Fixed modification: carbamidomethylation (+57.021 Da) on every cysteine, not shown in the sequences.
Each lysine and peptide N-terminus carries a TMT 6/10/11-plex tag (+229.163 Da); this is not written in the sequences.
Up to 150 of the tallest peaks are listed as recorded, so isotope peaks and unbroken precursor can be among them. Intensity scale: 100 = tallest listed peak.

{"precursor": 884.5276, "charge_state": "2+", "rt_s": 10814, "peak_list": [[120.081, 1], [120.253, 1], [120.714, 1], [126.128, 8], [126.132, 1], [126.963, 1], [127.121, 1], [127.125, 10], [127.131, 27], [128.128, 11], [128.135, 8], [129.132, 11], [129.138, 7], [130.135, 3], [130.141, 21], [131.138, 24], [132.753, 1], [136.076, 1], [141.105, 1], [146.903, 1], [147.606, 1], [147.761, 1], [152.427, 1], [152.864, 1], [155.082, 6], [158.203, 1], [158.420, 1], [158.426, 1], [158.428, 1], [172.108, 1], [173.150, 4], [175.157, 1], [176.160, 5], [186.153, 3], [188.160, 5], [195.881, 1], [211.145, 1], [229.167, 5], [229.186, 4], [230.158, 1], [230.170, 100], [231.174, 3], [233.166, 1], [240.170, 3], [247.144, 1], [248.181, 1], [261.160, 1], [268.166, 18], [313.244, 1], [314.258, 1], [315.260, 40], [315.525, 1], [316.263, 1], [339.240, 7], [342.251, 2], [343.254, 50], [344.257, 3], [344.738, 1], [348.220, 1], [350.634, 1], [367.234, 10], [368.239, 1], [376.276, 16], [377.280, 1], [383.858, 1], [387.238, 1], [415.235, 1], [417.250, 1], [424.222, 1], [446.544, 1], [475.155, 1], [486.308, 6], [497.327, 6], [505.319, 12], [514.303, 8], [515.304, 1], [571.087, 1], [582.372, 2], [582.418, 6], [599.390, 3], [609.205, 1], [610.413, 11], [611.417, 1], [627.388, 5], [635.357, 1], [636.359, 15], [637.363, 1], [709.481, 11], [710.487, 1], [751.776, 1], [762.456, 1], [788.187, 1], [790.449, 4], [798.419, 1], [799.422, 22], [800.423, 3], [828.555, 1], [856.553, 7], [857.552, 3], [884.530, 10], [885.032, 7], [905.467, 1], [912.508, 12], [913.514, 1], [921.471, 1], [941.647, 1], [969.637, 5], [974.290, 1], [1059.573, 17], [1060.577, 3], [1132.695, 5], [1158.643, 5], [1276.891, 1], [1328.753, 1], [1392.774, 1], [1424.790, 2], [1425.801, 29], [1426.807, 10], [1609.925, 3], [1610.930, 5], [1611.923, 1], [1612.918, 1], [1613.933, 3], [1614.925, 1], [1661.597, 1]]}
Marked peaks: 376.276 y1 +K, 505.319 y2 +E, 636.359 y3 +M, 799.422 y4 +Y, 912.508 y5 +L, 1059.573 y6 +F, 1158.643 y7 +V, 1328.753 y9 +GL, 1425.801 y10 +P, 343.254 b1 +L, 497.327 b3 +PG, 610.413 b4 +L, 709.481 b5 +V, 856.553 b6 +F, 969.637 b7 +L, 1132.695 b8 +Y, 1392.774 b10 +ME, 315.260 a1, 582.418 a4, 828.555 a6, 884.530 p^2, 155.082 internal PG, 233.166 internal FL-28, 247.144 internal VF, 261.160 internal FL, 268.166 internal PGL, 367.234 internal PGLV, 417.250 internal GLVF, 424.222 internal FLY, 514.303 internal PGLVF, 627.388 internal PGLVFL, 120.081 Imm-F, 136.076 Imm-Y, 230.170 tag ion, 126.128 reporter, 126.132 reporter, 127.121 reporter, 127.125 reporter, 127.131 reporter, 128.128 reporter, 128.135 reporter, 129.132 reporter, 129.138 reporter, 130.135 reporter, 130.141 reporter, 131.138 reporter, 231.174 tag ion isotope, 316.263 a1 isotope, 344.257 b1 isotope, 368.239 internal PGLV isotope, 377.280 y1 isotope, 515.304 internal PGLVF isotope, 611.417 b4 isotope, 637.363 y3 isotope, 710.487 b5 isotope, 800.423 y4 isotope, 857.552 b6 isotope, 885.032 p^2 isotope, 913.514 y5 isotope, 1060.577 y6 isotope, 1426.807 y10 isotope
Likeliest peptide: LPGLVFLYMEK, high
Mods: only the fixed ones | Chemical formula: C80[13C]8H140N14[15N]2O19S | Calculated mass: 1767.0410 Da | Precursor error: -0.2 ppm | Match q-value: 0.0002 | Protein: Prolargin (PRELP, P51888) | Observed mass: 1767.041 Da

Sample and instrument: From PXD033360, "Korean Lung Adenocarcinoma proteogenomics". The biological source of the sample is Homo sapiens. Recorded for this sample: material: lung tissue; clinical group: never-smoker lung adenocarcinoma without EGFR or ALK alteration; extract: tryptic peptides, high-pH reversed-phase fraction, global proteome; fraction: 10. The peptides come from proteins digested with trypsin. The instrument was Q Exactive, and the fragmentation method was HCD.